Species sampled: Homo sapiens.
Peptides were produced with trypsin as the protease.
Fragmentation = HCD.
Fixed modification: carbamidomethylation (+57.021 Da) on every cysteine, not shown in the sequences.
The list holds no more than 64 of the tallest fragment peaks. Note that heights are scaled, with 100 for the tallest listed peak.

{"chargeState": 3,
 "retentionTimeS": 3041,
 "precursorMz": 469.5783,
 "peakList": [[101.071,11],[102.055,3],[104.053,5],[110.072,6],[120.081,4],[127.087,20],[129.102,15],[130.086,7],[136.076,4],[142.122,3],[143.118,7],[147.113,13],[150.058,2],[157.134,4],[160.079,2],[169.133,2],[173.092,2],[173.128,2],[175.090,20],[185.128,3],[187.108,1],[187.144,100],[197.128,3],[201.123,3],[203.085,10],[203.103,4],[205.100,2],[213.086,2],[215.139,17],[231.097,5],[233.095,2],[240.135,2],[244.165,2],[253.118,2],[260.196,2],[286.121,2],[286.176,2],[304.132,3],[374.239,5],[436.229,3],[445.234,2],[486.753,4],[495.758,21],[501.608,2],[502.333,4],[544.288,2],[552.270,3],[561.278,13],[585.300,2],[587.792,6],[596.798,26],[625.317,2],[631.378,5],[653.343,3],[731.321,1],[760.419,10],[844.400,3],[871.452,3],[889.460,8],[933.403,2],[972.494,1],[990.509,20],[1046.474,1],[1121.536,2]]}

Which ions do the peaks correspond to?
ion	m/z
y1 +K	147.113
y2 +I	260.196
y3 +N	374.239
y4 +K	502.333
y5 +E	631.378
y6 +E	760.419
y7 +E	889.460
y7^2	445.234
y8 +T	990.509
y8^2	495.758
y9^2 +M	561.278
y10^2 +A	596.798
y11^2 +L	653.343
b2 +TL	215.139
b3 +A	286.176
y1-H2O	129.102
y1-NH3	130.086
y7-H2O	871.452
y7-H2O^2	436.229
y8-H2O	972.494
y8-H2O^2	486.753
y9-H2O^2	552.270
y10-H2O^2	587.792
b2-H2O	197.128
a2	187.144
int(LA-CO)	157.134
int(AM-CO)	175.090
int(LA)	185.128
int(AM)	203.085
int(TE-CO)	203.103
int(MT-CO)	205.100
int(TE-H2O)	213.086
int(TE)	231.097
int(MT)	233.095
int(AMT-H2O)	286.121
int(AMT)	304.132
imm. E	102.055
imm. M	104.053

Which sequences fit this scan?
- TLAMTEEEKNIK - 0.99

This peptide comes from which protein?
Elongation factor Tu, mitochondrial (TUFM, P49411), residues 442 to 453.

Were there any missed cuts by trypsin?
1, C-terminal to K9.

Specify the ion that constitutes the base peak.
m/z 187.144 is assigned as a2, that is, the first 2 residues (TL), charge 1+, minus CO.

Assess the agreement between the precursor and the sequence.
Compared with the calculated m/z (469.5780), the error amounts to +0.6 ppm.